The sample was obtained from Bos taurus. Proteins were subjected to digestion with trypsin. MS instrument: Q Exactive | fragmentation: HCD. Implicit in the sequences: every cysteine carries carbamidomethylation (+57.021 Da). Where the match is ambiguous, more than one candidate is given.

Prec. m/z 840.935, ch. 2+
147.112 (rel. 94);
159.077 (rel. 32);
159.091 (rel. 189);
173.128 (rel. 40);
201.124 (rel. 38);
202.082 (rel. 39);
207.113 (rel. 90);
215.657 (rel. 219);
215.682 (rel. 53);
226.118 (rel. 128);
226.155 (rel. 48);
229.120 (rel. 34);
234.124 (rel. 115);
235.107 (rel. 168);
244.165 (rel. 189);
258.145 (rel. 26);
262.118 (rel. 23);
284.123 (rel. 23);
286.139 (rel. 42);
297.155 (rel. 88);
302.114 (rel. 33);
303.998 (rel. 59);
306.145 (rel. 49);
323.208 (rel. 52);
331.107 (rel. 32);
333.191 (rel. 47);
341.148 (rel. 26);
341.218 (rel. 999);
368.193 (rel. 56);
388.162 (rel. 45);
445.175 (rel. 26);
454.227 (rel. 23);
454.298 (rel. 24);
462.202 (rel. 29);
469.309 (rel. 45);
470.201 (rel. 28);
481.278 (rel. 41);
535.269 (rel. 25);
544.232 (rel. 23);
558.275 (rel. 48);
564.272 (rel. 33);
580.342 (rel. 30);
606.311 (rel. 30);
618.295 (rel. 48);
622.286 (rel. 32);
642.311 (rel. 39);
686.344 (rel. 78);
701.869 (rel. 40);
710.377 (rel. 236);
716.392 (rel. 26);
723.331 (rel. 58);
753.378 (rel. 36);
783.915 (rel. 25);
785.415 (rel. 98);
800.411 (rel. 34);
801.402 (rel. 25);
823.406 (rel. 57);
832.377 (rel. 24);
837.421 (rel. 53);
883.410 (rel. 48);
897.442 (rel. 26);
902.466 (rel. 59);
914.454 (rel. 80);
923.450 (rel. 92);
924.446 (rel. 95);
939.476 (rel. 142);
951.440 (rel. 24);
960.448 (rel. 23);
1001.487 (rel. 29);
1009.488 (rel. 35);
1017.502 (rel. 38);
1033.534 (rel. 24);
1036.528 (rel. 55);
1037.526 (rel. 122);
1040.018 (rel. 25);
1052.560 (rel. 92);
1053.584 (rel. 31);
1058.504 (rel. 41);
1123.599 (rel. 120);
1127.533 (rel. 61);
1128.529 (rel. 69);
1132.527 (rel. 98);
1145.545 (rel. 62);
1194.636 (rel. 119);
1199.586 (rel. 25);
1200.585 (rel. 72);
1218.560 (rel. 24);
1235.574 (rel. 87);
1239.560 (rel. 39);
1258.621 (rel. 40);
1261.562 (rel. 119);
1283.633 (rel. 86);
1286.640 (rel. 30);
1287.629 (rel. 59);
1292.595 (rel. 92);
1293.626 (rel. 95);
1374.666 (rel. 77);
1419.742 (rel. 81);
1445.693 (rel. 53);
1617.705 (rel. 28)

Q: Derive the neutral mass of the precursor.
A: M = (m/z − 1.00728) × 2 = 1679.855 Da.

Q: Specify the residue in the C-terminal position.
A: It is lysine (K).

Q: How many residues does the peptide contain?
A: Residue count: 16.

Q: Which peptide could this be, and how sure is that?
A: NFPQAALVSFATTGEK
Assignment confidence: near certain, 99%

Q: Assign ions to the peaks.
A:
* 147.11 = y1
* 535.27 = y5
* 606.31 = y6
* 753.38 = y7
* 939.48 = y9
* 1052.56 = y10
* 1123.60 = y11
* 1194.64 = y12
* 1419.74 = y14
* 710.38 = y14++
* 783.92 = y15++
* 262.12 = b2
* 258.15 = y2-H2O
* 701.87 = y14-NH3++
* 470.20 = b4-NH3
* 234.12 = a2
Likely interfering peptide: YAASSYLSLTSSDWK/2 at m/z 839.90, with b2 235.11, b3 306.15, y2 333.19, y5 622.29, y6 723.33, y8 923.45, y9 1036.53, y10 1199.59